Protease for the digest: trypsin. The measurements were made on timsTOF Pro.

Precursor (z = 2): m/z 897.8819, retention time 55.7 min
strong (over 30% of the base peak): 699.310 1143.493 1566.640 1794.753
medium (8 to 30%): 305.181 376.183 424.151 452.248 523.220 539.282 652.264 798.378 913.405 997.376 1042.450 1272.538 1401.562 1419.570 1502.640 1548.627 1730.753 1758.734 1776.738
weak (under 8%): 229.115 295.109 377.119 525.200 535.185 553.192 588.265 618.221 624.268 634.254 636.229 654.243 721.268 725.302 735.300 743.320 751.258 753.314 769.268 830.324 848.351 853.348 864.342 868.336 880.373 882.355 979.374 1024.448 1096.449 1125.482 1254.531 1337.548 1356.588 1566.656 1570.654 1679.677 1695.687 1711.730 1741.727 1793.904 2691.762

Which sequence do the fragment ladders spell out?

The precursor ion (m/z 897.8819, charge 2+) has a neutral mass of 1793.749 Da.

y ladder as read from the C-terminus, with water plus a proton (19.018) as the base:
y? 305.181: +286.163 = a gap, left open
y? 452.248: +147.067 = F
y? 539.282: +87.034 = S
y? 699.310: +160.028 = C(+57.02)
y? 798.378: +99.068 = V
y? 913.405: +115.027 = D
y? 1042.450: +129.045 = E
y? 1143.493: +101.043 = T
y? 1272.538: +129.045 = E
y? 1419.570: +147.032 = M(+15.99)
y? 1566.640: +147.070 = F
y? 1695.687: +129.047 = E
Difference between MH+ and the last y ion: 99.07 = V

For the b series, read from the N-terminus and start from a proton (1.007):
b2 229.115: +228.108 = a gap that may be D + L/I, or E + V, or M + P (this step gives no order)
b3 376.183: +147.068 = F
b4 523.220: +147.037 = M(+15.99)
b5 652.264: +129.044 = E
b6 753.314: +101.050 = T
b7 882.355: +129.041 = E
b8 997.376: +115.021 = D
b9 1096.449: +99.073 = V

That gives VEFM[Oxidation]ETEDVC[Carbamidomethyl]SF[286.163]; these steps do not settle the rest.

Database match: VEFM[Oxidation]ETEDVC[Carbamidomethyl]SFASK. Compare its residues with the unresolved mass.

ASK weighs 286.164, for the gap of 286.163.
Calculated mass 1793.749 Da; observed 1793.749 Da.

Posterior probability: 99%
What each peak is: 305.181: y3; 452.248: y4; 539.282: y5; 699.310: y6; 798.378: y7; 913.405: y8; 1042.450: y9; 1143.493: y10; 1272.538: y11; 1419.570: y12; 1566.640: y13; 1695.687: y14; 848.351: y14 2+; 229.115: b2; 376.183: b3; 523.220: b4; 652.264: b5; 753.314: b6; 882.355: b7; 997.376: b8; 1096.449: b9; 1024.448: y9-H2O; 1125.482: y10-H2O; 1254.531: y11-H2O; 1401.562: y12-H2O; 1502.640: y13-CH4SO; 1548.627: y13-H2O; 588.265: b5-CH4SO; 634.254: b5-H2O; 735.300: b6-H2O; 864.342: b7-H2O; 979.374: b8-H2O; 624.268: a5; 1794.753: precursor; 295.109: internal FM[Oxidation]; 424.151: internal EFM[Oxidation]; 525.200: internal FM[Oxidation]ET; 553.192: internal EFM[Oxidation]E